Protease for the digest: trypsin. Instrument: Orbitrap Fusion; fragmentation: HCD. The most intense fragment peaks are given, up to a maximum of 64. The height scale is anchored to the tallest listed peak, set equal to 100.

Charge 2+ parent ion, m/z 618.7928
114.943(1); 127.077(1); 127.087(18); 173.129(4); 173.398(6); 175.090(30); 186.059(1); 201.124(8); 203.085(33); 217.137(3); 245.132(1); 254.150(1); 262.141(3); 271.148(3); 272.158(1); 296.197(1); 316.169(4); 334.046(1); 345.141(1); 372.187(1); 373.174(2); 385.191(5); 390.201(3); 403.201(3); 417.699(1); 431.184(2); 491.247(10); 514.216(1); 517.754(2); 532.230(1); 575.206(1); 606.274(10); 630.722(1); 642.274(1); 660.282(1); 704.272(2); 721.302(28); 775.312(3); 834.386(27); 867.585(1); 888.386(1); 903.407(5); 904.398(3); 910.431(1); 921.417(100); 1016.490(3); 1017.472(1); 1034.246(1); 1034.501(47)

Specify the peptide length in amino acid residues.
The peptide is 11 residues long.

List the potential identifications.
AMISLDDTQDK [very strong]

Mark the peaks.
173.129: int. IS-CO; 175.090: a_2+; 201.124: int. IS; 203.085: b_2+; 217.137: int. MI-CO; 245.132: int. MI; 262.141: y_2+; 316.169: b_3+; 345.141: int. DTQ; 372.187: y_3-H2O+; 373.174: y_3-NH3+; 385.191: b_4-H2O+; 390.201: y_3+; 403.201: b_4+; 417.699: y_7++; 491.247: y_4+; 517.754: y_9++; 606.274: y_5+; 704.272: y_6-NH3+; 721.302: y_6+; 834.386: y_7+; 903.407: y_8-H2O+; 904.398: y_8-NH3+; 921.417: y_8+; 1016.490: y_9-H2O+; 1017.472: y_9-NH3+; 1034.501: y_9+

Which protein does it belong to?
Enolase (eno, A0A0D8FVC8), residues 96 to 106.

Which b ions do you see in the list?
b2, b3 and b4.

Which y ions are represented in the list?
y2, y3, y4, y5, y6, y7, y8 and y9.